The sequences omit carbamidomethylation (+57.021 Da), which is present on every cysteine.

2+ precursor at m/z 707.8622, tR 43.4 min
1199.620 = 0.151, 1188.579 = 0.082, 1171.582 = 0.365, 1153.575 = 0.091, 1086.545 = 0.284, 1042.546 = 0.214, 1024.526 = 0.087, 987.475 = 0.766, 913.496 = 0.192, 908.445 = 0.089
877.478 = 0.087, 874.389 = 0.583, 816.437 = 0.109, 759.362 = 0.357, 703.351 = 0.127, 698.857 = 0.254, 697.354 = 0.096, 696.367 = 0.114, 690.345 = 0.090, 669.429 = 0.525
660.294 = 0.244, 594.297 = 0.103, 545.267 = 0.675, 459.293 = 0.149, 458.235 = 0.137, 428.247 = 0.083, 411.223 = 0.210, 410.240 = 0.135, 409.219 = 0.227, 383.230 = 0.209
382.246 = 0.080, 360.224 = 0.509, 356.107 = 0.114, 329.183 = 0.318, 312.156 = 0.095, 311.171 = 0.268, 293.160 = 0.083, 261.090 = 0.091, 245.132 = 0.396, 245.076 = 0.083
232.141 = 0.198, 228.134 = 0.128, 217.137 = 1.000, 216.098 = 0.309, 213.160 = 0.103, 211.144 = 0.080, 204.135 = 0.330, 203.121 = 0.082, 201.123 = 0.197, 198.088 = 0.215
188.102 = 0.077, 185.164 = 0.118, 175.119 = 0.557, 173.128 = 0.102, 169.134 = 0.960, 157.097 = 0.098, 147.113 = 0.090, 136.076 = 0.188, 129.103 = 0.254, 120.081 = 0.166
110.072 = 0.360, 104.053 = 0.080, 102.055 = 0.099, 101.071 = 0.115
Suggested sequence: QSLVLDVDSPEGR, confident, 99%
Modifications: none
Elemental formula: C59H99N17O23
Theoretical neutral mass: 1413.7100 Da
Error: -0.1 ppm
Matched intensity: 45%
Cleavages seen: 10 of 12
Organism: Frankia alni
Peak identities: 101.071 [a1], 102.055 [immonium E], 173.128 [SL-28 internal], 175.119 [y1], 185.164 [LV-28 internal], 188.102 [a2], 198.088 [b2-18], 201.123 [SL internal], 213.160 [LV internal], 216.098 [b2], 232.141 [y2], 311.171 [b3-18], 312.156 [b3-17], 329.183 [b3], 410.240 [b4-18], 411.223 [b4-17], 428.247 [b4], 458.235 [y4], 545.267 [y5], 660.294 [y6], 698.857 [prec-18(2+)], 759.362 [y7], 874.389 [y8], 987.475 [y9], 1086.545 [y10], 1199.620 [y11]
Likely also present: LMEEDEPLVGVGK, 2+, precursor 708.36. Ions: 147.113 [y1], 204.135 [y2], 245.132 [b2], 360.224 [y4], 459.293 [y5], 669.429 [y7], 913.496 [y9], 1042.546 [y10], 1171.582 [y11]

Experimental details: This sample is of Frankia alni ACN14a origin. The sample: strain: ACN14a. Enzyme used for proteolysis: trypsin. Spectra were acquired on Q Exactive.